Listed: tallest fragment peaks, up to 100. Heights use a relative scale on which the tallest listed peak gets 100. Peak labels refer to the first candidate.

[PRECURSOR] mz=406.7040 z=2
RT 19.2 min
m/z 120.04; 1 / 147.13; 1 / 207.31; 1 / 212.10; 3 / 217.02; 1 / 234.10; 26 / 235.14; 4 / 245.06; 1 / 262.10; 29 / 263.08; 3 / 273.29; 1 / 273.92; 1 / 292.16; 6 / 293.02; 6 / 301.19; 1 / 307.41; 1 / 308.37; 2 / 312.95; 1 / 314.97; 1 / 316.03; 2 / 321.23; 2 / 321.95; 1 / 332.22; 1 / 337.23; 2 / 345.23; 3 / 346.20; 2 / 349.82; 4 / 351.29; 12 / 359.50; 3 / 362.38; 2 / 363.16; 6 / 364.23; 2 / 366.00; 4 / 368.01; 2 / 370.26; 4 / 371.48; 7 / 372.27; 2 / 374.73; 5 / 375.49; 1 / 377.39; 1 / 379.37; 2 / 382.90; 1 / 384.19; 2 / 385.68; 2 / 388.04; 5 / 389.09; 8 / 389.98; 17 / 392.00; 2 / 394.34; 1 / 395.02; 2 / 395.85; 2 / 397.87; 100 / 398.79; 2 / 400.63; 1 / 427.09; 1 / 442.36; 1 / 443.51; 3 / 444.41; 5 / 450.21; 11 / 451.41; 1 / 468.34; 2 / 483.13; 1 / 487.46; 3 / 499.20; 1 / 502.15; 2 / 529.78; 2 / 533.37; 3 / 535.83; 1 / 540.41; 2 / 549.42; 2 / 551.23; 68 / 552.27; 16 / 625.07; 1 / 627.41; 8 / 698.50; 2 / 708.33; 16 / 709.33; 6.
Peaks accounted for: y3 at 351.29; y4 at 450.21; y5 at 551.23; y6 2+ at 349.82; b2 at 262.10; b3 at 363.16; b3-H2O at 345.23; a2 at 234.10; precursor-H2O 2+ at 397.87; b3 13C at 364.23; y4 13C at 451.41; y5 13C at 552.27
ID: NFTVGM[Oxidation]K
Probability correct: 99%
Alternative assignments: none close
Modifications: oxidation on M6
Chemical formula: C35H57N9O11S
Explained intensity: 60%
From protein: Glycerol-3-phosphate dehydrogenase [NAD(+)], glycosomal (GPD, P90593)
Protein positions: 268-274
Protein's organism: Trypanosoma brucei

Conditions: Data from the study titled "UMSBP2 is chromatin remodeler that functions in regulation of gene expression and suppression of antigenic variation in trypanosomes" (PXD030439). The sample was prepared from Trypanosoma brucei. Sample conditions: material: cell lysate; treatment: affinity pull-down with TbUMSBP2 bait; extract: high-salt eluate, SDS-PAGE gel band, tryptic digest. Protease for the digest: trypsin. Instrument = LTQ Orbitrap; fragmentation = CID. Fragment tolerance: 0.5 m/z.